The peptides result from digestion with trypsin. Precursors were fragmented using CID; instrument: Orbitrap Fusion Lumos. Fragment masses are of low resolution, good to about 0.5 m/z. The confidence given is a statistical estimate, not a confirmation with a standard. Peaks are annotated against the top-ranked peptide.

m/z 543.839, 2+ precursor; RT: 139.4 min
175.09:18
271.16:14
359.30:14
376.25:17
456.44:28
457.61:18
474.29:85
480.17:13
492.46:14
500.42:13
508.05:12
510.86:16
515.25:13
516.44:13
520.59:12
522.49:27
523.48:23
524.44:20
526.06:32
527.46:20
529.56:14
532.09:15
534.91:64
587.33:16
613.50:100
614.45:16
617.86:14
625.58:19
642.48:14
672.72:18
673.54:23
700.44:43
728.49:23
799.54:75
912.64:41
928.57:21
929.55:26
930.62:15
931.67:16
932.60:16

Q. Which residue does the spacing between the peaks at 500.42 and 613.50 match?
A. A gap of 113.08 fits leucine or isoleucine (L/I), residue mass 113.08.

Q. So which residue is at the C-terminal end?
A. R (arginine).

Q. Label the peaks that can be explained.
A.
  175.09 y1
  500.42 y4
  613.50 y5
  728.49 y6
  359.30 b1
  474.29 b2
  587.33 b3
  700.44 b4
  799.54 b5
  912.64 b6
  534.91 precursor-H2O²⁺
  614.45 y5+i

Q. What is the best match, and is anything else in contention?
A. (+229.16)-EDLLVLR - very high, 99%